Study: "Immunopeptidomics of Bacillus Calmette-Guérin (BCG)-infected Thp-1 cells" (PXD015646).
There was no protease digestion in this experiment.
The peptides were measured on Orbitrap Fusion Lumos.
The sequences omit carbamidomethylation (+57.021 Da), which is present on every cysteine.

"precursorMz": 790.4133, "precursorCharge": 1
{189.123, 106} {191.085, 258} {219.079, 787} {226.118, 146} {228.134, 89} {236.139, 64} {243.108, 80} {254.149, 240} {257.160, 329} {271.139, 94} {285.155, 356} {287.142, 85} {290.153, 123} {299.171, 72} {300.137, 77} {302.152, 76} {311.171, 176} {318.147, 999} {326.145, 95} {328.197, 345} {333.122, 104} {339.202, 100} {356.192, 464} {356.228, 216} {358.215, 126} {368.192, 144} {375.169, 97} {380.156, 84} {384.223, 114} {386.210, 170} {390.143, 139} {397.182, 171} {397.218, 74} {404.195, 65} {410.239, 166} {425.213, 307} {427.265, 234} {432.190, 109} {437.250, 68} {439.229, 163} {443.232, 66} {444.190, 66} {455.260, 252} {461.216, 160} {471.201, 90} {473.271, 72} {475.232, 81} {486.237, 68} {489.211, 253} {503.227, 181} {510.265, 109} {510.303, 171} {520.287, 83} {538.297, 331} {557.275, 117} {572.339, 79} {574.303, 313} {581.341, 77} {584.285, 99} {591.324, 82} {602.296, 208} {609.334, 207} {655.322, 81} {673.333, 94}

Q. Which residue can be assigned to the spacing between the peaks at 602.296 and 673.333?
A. The gap amounts to 71.037; the matching residue is alanine (A) at residue mass 71.037.

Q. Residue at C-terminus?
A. That is valine (V).

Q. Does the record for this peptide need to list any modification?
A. Yes, the peptide is modified: oxidation on M1.

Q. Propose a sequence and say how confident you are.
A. M(ox)AVGGGLAV (very high, 99%)

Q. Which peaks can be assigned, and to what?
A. 318.15: b3, 219.08: b2, 285.16: int(AVGG), 538.30: b7-CH4SO, 574.30: a7, 425.21: b6-CH4SO, 191.09: a2, 489.21: b6, 254.15: b3-CH4SO, 602.30: b7, 609.33: b8-CH4SO, 311.17: b4-CH4SO, 461.22: a6, 368.19: b5-CH4SO, 290.15: a3, 432.19: b5, 189.12: y2, 584.29: b7-H2O, 375.17: b4, 673.33: b8, 271.14: int(VGGG), 471.20: b6-H2O, 228.13: int(AVG), 655.32: b8-H2O, 572.34: y7, 299.17: int(GGLA), 473.27: y6, 404.20: a5

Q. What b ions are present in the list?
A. b2, b3, b4, b5, b6, b7 and b8.